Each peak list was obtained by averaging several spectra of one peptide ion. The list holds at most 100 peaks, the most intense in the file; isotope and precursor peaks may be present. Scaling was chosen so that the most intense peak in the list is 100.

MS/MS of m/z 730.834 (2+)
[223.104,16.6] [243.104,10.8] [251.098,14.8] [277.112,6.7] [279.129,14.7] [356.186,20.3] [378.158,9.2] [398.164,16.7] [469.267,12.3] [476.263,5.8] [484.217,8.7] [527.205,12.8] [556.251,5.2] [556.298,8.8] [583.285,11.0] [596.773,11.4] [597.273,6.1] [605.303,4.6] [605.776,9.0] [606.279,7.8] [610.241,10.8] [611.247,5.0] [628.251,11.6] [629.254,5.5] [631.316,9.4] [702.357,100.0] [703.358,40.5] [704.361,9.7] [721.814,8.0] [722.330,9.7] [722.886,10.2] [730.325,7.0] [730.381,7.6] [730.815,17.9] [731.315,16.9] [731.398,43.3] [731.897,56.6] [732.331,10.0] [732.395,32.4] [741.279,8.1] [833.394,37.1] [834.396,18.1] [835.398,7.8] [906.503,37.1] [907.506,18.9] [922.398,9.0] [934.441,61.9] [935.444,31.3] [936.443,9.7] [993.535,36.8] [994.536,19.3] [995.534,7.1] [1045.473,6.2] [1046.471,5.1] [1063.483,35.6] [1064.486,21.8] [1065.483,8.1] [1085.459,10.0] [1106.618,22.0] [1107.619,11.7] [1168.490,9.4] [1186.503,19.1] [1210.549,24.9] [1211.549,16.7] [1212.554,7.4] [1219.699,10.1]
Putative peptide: SYFETMPESELK
Confidence in the match: 0.99
Next best: none found
Mods: none
Chemical formula: C65H97N13O23S
Calculated monoisotopic mass: 1459.6541 Da
Bonds covered: 7 of 11
Stretches of unproven order: S1-Y2, S9-K12
Ion assignments:
- a2, 223.10
- b2, 251.10
- int. FE, 277.11
- int. FET, 378.16
- b3, 398.16
- y4, 476.26
- b4, 527.21
- int. PESEL, 556.25
- y10-H2O²⁺, 596.77
- y10-H2O²⁺ M+1, 597.27
- y5, 605.30
- y10²⁺, 605.78
- y10²⁺ M+1, 606.28
- b5-H2O, 610.24
- b5-H2O M+1, 611.25
- b5, 628.25
- b5 M+1, 629.25
- y6, 702.36
- y6 M+1, 703.36
- y6 M+2, 704.36
- parent-H2O²⁺, 721.81
- parent²⁺, 730.82
- parent²⁺ M+1, 731.32
- b6-H2O, 741.28
- y7, 833.39
- y7 M+1, 834.40
- y7 M+2, 835.40
- y8, 934.44
- y8 M+1, 935.44
- y8 M+2, 936.44
- y9-H2O, 1045.47
- y9-H2O M+1, 1046.47
- y9, 1063.48
- y9 M+1, 1064.49
- y9 M+2, 1065.48
- y10, 1210.55
- y10 M+1, 1211.55
- y10 M+2, 1212.55

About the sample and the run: organism=Zea mays. Peptides were fragmented with CID.